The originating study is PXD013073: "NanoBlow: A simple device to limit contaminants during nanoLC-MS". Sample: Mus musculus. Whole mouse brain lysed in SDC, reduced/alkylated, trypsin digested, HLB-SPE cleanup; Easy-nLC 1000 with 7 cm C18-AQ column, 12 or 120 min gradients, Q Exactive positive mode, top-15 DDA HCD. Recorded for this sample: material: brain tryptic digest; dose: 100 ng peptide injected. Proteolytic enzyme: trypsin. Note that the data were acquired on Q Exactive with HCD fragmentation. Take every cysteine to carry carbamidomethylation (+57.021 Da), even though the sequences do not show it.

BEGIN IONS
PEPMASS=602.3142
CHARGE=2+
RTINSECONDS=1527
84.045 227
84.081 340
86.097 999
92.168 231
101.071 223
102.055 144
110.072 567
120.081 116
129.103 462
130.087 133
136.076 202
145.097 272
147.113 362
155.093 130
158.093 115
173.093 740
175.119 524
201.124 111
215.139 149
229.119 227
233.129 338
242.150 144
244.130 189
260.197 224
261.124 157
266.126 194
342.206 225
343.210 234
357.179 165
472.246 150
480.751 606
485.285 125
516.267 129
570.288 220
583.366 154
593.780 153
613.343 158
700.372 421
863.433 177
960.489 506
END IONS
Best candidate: TAAPYSQAAPAR
ID confidence: very strong
PTMs: none
Elemental formula: C52H82N16O17
Precursor mass error: +7.9 ppm
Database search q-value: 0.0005
Protein: Rabphilin-3A (Rph3a, P47708)
Position in protein: 346-357
Species: Mus musculus
Observed mass: 1202.614 Da
Marked peaks: 84.045 Q-NH3 immonium | 101.071 Q immonium | 136.076 Y immonium | 145.097 a2 | 158.093 y1-NH3 | 173.093 b2 | 175.119 y1 | 233.129 int PY-CO | 244.130 b3 | 261.124 int PY | 343.210 y3 | 480.751 y9++ | 485.285 y5 | 516.267 y10++ | 613.343 y6 | 700.372 y7 | 863.433 y8 | 960.489 y9